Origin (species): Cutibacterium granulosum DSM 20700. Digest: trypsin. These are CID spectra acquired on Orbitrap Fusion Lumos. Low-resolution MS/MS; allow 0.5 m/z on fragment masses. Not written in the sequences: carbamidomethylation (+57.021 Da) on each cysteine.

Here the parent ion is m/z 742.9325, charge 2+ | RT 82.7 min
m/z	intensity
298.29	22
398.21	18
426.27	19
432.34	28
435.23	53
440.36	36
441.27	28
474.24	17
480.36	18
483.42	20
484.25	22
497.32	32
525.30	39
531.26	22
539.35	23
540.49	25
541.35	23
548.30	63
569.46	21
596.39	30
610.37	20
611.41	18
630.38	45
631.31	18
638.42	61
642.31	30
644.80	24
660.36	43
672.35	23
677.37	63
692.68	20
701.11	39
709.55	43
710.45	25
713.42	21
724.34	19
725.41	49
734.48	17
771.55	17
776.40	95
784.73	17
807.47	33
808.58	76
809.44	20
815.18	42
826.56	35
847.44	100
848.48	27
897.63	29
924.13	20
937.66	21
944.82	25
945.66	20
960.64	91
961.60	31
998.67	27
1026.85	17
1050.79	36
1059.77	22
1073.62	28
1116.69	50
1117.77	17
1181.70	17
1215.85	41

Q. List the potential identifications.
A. LGVVGVLAVELMER, 0.99

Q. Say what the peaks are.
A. y3 (435.23), y4 (548.30), y5 (677.37), y6 (776.40), y7 (847.44), y8 (960.64), y9 (1059.77), y10 (1116.69), y11 (1215.85), b5 (426.27), b6 (525.30), b7 (638.42), b8 (709.55), b9 (808.58), b10 (937.66), b11 (1050.79), b12 (1181.70), y4-NH3 (531.26), b8+i (710.45), b9+i (809.44), y7+i (848.48), y8+i (961.60), y10+i (1117.77)

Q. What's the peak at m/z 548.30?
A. Identity of m/z 548.30: y4 - the last 4 residues (LMER), charge 1+.

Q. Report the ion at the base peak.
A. m/z 847.44: y7, the last 7 residues (AVELMER), charge 1+.

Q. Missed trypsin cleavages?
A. None.